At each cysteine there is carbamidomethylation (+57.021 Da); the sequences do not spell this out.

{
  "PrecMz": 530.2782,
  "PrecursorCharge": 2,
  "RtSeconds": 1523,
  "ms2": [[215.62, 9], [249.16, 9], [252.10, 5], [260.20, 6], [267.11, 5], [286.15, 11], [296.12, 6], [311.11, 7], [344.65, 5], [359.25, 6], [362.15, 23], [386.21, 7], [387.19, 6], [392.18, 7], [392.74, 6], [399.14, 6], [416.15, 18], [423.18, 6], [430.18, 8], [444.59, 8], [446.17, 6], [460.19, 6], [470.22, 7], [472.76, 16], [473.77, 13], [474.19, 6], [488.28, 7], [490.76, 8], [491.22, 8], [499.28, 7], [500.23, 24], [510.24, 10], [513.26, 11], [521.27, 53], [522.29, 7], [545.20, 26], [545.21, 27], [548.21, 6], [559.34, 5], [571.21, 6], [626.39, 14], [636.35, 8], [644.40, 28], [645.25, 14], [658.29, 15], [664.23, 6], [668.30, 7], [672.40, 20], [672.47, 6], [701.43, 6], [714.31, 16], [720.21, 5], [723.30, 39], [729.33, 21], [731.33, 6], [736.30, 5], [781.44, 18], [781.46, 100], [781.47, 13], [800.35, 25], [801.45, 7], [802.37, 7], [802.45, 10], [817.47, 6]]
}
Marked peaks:
y7 781.46
prec-18^2 521.27
y6 644.40
b4 545.20
b7 800.35
b6 729.33
b3 416.15
y8^2 472.76
b5 658.29
y6-18 626.39
y2 260.20
Top candidate: DYHELAALK (99%)
Mods: none | Calculated monoisotopic mass: 1058.5397 Da | Precursor mass error: +2.1 ppm | Explained intensity: 39% | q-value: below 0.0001 | Precursor neutral mass: 1058.542 Da | Order not shown by the fragments: L8-K9

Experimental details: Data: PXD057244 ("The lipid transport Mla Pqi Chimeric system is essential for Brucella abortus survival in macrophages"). Sample species: Brucella abortus. Proteins were digested with trypsin. Tandem mass spectra were obtained on timsTOF Pro.